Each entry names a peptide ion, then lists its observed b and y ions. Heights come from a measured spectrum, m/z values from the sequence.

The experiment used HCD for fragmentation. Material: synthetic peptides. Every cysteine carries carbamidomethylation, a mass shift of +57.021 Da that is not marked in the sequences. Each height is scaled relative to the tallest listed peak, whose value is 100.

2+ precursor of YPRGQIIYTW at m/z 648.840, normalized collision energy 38
• 205.097|98 [y1]
• 261.123|2 [b2]
• 301.656|6 [b5^2]
• 306.145|76 [y2]
• 358.198|3 [b6^2]
• 414.740|1 [b7^2]
• 417.224|12 [b3]
• 474.246|7 [b4]
• 602.305|52 [b5]
• 715.389|100 [b6]
• 828.473|81 [b7]
• 991.536|29 [b8]
• 1092.584|8 [b9]

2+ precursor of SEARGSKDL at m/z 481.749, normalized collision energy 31
• 132.102|13 [y1]
• 217.082|24 [b2]
• 247.129|27 [y2]
• 288.119|2 [b3]
• 358.688|8 [b7^2]
• 373.711|18 [y7^2]
• 375.224|2 [y3]
• 416.201|100 [b8^2]
• 438.233|3 [y8^2]
• 444.220|7 [b4]
• 519.277|2 [y5]
• 588.274|18 [b6]
• 675.378|3 [y6]
• 716.369|51 [b7]
• 746.416|18 [y7]
• 831.396|26 [b8]
• 875.458|2 [y8]

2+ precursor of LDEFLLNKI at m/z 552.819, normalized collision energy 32
• 132.102|46 [y1]
• 229.118|100 [b2]
• 260.197|43 [y2]
• 358.161|44 [b3]
• 374.240|63 [y3]
• 487.324|48 [y4]
• 496.277|11 [y8^2]
• 505.229|43 [b4]
• 600.408|41 [y5]
• 618.313|24 [b5]
• 747.476|28 [y6]
• 876.519|35 [y7]
• 973.535|20 [b8]
• 991.546|61 [y8]

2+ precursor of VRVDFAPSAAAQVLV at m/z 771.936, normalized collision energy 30
• 231.170|25 [y2]
• 256.177|2 [b2]
• 330.239|4 [y3]
• 355.245|2 [b3]
• 393.219|2 [b7^2]
• 436.735|6 [b8^2]
• 472.253|32 [b9^2]
• 507.772|100 [b10^2]
• 543.291|63 [b11^2]
• 607.320|42 [b12^2]
• 617.341|9 [b5]
• 656.854|36 [b13^2]
• 671.409|2 [y7]
• 688.378|43 [b6]
• 713.396|8 [b14^2]
• 855.493|3 [y9]
• 872.462|8 [b8]
• 943.500|24 [b9]
• 1014.537|31 [b10]
• 1085.574|32 [b11]
• 1213.632|42 [b12]
• 1312.701|22 [b13]

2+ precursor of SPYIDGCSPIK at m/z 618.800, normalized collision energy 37
• 147.113|26 [y1]
• 185.092|79 [b2]
• 260.197|9 [y2]
• 348.155|54 [b3]
• 357.250|87 [y3]
• 444.282|32 [y4]
• 461.239|4 [b4]
• 575.284|4 [y10^2]
• 576.266|3 [b5]
• 604.312|7 [y5]
• 633.288|1 [b6]
• 661.334|64 [y6]
• 776.361|100 [y7]
• 793.319|3 [b7]
• 880.351|1 [b8]
• 889.445|66 [y8]
• 1052.508|40 [y9]